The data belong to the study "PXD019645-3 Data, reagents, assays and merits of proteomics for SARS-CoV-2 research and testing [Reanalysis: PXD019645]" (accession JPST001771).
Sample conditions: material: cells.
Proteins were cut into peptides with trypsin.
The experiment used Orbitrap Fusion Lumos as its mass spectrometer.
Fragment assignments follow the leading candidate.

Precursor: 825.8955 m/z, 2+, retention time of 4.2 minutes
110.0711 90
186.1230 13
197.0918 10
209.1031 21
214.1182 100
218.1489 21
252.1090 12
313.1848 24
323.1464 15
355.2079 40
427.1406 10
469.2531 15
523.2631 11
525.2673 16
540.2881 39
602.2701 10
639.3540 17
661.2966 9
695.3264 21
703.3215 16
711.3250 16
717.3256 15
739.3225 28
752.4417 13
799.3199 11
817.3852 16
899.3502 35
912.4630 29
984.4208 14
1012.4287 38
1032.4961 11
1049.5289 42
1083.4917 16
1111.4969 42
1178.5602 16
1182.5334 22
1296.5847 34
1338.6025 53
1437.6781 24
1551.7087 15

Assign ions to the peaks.
b2 214.1182, imm(H) 110.0711, y11 1338.6025, y9 1049.5289, b9 1111.4969, y3 355.2079, y5 540.2881, b8 1012.4287, b7 899.3502, b11 1296.5847, y8 912.4630, b6 739.3225, y12 1437.6781, b3 313.1848, b10 1182.5334, y2 218.1489, internal HA 209.1031, y6 639.3540, y10 1178.5602, a6 711.3250, y9 2+ 525.2673, precursor-NH3 2+ 817.3852, b12 2+ 717.3256, y13 1551.7087, y4 469.2531, internal ANH 323.1464, a2 186.1230, y7 752.4417, internal NH 252.1090, y9-NH3 1032.4961, y5-NH3 523.2631, b2-NH3 197.0918, internal C[Carbamidomethyl]EH 427.1406, b5 602.2701, y11-NH3 2+ 661.2966

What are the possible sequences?
VNVC[Carbamidomethyl]EHC[Carbamidomethyl]LVANHAK
Chance of being right: 99%

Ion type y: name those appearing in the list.
y2, y3, y4, y5, y6, y7, y8, y9, y10, y11, y12 and y13.

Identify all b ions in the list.
b2, b3, b5, b6, b7, b8, b9, b10, b11 and b12.